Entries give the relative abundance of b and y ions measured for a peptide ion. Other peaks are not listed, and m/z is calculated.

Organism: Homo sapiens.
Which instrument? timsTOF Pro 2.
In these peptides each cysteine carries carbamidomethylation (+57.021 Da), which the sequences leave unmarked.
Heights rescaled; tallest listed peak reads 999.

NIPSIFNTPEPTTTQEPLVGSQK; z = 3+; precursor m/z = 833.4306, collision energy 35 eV
275.171	652	y2
362.203	640	y3
364.719	96	y7 2+
412.219	663	b4
419.225	633	y4
518.293	328	y5
525.303	274	b5
672.372	228	b6
693.367	513	y13 2+
728.430	633	y7
786.414	255	b7
806.415	401	y15 2+
856.939	432	y16 2+
857.473	470	y8
887.462	366	b8
985.531	999	y9
1086.579	293	y10
1113.557	478	b10
1136.079	498	y21 2+
1187.627	143	y11
1288.674	393	y12
1385.727	420	y13
1513.753	301	b14
1514.770	243	y14

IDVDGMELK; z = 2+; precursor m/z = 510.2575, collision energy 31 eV
260.197	983	y2
389.239	603	y3
520.280	999	y4
577.301	493	y5
692.328	742	y6
760.318	41	b7
791.397	587	y7
873.402	277	b8
906.424	412	y8

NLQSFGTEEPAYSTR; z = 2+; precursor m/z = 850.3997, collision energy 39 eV
228.134	645	b2
356.193	472	b3
363.199	292	y3
443.225	999	b4
526.262	720	y4
590.293	348	b5
597.299	146	y5
647.315	453	b6
694.352	599	y6
748.362	183	b7
823.394	679	y7
877.405	354	b8
952.437	453	y8
1006.448	254	b9
1053.485	341	y9
1110.506	323	y10
1174.537	363	b11
1257.575	282	y11
1344.607	146	y12
1472.665	292	y13

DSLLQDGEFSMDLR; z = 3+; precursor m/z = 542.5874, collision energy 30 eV
429.234	999	b4
534.270	762	y4
621.302	453	y5
768.371	237	y6
858.384	601	b8

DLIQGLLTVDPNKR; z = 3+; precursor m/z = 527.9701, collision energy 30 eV
229.118	366	b2
342.202	486	b3
415.230	999	y7 2+
514.310	369	y4
527.282	180	b5
556.825	573	y10 2+
620.854	494	y11 2+
629.337	172	y5
677.396	489	y12 2+
728.405	328	y6
829.453	339	y7
942.537	371	y8
1240.701	311	y11

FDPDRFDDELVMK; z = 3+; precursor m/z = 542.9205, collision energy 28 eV
278.153	177	y2
490.306	196	y4
619.348	205	y5
631.283	300	b5
634.303	225	y10 2+
682.829	999	y11 2+
740.343	290	y12 2+
740.824	148	b12 2+

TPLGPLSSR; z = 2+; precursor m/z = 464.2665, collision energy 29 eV
349.183	462	y3
466.266	554	b5
559.320	609	y5
616.341	999	y6
666.382	149	b7
729.425	810	y7
826.478	164	y8